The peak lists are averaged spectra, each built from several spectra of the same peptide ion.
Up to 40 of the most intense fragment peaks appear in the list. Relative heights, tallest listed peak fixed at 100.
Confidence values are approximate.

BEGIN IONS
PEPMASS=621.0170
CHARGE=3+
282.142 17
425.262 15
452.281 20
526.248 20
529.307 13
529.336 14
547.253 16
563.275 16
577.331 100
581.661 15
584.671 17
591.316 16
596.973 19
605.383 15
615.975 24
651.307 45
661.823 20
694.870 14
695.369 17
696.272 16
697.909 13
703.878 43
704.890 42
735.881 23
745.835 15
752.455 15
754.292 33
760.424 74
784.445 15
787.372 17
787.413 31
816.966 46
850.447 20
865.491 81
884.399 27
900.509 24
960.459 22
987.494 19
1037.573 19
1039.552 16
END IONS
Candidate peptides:
* MPILQQLHLEEQLLR	confident
PTMs: none
Elemental formula: C83H141N23O23S
Theoretical neutral mass: 1860.0291 Da
Bonds covered: 8 of 14
Identified fragments:
577.331  y14+++
865.491  y14++
760.424  y12++
816.966  y13++
703.878  y11++
787.413  y6
900.509  y7
452.281  internal-PILQ
1037.573  y8
695.369  y11-NH3++
529.336  y4
694.870  y11-H2O++
529.307  b9-NH3++

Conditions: The analysed material came from Zea mays. Spectra were acquired by CID fragmentation.